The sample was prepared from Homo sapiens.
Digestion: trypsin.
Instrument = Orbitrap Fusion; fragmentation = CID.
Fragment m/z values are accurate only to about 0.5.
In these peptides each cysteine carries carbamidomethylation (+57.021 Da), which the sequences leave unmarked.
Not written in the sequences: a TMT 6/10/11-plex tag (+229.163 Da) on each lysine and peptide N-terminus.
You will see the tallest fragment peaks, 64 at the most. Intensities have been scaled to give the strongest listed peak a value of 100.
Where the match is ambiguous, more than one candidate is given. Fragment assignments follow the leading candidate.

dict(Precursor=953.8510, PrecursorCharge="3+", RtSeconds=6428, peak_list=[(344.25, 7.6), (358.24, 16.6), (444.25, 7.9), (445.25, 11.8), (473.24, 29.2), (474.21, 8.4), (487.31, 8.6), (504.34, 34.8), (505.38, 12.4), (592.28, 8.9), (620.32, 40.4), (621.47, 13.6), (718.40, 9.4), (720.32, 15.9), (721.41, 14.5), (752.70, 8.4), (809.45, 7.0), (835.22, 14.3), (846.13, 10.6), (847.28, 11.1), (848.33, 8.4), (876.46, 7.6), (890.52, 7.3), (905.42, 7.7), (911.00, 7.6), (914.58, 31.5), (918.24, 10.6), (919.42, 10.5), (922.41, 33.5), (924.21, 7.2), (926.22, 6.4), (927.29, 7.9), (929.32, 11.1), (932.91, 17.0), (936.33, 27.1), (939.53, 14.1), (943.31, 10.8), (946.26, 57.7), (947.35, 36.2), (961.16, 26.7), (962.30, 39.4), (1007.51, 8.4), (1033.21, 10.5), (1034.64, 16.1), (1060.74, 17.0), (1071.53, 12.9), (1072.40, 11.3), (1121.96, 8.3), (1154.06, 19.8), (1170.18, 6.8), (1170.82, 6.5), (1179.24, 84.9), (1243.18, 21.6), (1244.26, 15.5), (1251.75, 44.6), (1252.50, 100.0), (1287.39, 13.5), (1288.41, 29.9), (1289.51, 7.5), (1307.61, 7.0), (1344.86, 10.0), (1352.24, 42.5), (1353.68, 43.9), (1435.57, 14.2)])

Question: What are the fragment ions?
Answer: 358.24: b1, 487.31: y2-NH3, 504.34: y2, 505.38: y2 M+1, 718.40: y4, 752.70: y8^2, 809.45: y9^2, 847.28: y5, 939.53: y11^2, 1007.51: b13^2, 1071.53: b14^2, 1154.06: y15^2, 1251.75: y17^2

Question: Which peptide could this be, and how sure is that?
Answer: QPVGNQEMENLKWEVDQK
Match confidence: high
Other candidates: n/a